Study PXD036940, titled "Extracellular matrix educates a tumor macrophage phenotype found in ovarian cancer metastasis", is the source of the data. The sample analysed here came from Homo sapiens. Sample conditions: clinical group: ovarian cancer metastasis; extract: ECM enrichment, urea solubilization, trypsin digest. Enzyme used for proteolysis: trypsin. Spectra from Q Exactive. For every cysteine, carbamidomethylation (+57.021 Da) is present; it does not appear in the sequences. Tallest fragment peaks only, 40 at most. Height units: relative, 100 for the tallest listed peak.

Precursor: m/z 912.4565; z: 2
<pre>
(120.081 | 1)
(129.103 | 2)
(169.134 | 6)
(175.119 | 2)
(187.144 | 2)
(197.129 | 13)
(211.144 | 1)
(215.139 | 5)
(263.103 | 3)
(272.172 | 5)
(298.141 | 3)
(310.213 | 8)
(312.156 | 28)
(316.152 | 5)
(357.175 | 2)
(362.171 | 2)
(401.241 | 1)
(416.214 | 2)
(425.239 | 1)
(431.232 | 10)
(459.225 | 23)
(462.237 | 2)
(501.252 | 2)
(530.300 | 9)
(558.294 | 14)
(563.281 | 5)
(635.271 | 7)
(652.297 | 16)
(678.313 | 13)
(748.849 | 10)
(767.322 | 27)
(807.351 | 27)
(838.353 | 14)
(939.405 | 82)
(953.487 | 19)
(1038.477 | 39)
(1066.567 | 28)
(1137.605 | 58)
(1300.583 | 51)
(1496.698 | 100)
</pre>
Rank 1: ITLPVDFVTADKFDEN [very strong, 99%]
Modified residues: none
Chemical formula: C83H126N18O28
Bonds covered: 8 of 15
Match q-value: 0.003
From protein: Phosphoglycerate kinase 1 (PGK1, P00558)
Residues: 280-295
Residues whose order the peaks leave open: I1-T2, P4-V5, D6-F7, K12-N16
Annotation: y5+ at 652.297, y6+ at 767.322, y7+ at 838.353, y8+ at 939.405, y9+ at 1038.477, y11+ at 1300.583, y13+ at 1496.698, y13++ at 748.849, b2+ at 215.139, y5-NH3+ at 635.271, b2-H2O+ at 197.129, b3-H2O+ at 310.213, a2+ at 187.144, int. LP at 211.144, int. DF at 263.103, int. PVD at 312.156, int. VDF at 362.171, int. TADK at 416.214, int. LPVD at 425.239, int. PVDF at 459.225, int. ADKF at 462.237, int. PVDFV at 558.294, imm F at 120.081